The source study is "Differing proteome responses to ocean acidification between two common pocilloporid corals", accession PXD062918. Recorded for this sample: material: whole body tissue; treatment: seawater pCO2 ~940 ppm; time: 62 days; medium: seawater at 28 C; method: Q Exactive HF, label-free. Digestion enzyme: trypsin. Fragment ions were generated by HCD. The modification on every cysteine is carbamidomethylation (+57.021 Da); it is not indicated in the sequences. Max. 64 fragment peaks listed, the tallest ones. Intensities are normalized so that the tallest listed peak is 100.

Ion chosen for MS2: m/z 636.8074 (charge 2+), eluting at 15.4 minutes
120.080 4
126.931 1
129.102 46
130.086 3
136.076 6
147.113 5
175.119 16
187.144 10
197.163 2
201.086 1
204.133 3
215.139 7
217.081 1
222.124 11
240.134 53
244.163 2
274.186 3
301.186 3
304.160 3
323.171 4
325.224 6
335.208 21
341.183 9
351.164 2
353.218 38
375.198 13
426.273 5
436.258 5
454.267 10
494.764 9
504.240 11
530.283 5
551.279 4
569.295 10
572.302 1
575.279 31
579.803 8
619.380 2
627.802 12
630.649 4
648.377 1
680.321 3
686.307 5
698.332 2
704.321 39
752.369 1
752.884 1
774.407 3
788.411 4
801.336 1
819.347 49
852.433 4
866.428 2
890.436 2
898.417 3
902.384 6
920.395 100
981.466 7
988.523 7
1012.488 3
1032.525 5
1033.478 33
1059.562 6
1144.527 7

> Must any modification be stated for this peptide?
Yes. What should be reported: cyclisation to pyroglutamate on the N-terminus.

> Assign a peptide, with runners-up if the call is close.
[Gln->pyro-Glu]-QKITDEAEAER
Confidence in the match: 0.99

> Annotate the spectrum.
- y1, 175.119
- int. IT-CO, 187.144
- int. EA, 201.086
- int. IT, 215.139
- int. TD, 217.081
- b2-H2O, 222.124
- b2, 240.134
- y2, 304.160
- a3, 325.224
- b3-H2O, 335.208
- b3, 353.218
- y3, 375.198
- a4, 426.273
- b4-H2O, 436.258
- b4, 454.267
- y4, 504.240
- b5-H2O, 551.279
- b5, 569.295
- y5, 575.279
- precursor-H2O 2+, 627.802
- b6-H2O, 680.321
- y6-H2O, 686.307
- b6, 698.332
- y6, 704.321
- y7-H2O, 801.336
- y7, 819.347
- b8, 898.417
- y8-H2O, 902.384
- y8, 920.395
- y9, 1033.478

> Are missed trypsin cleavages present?
The sequence shows 1: after K2.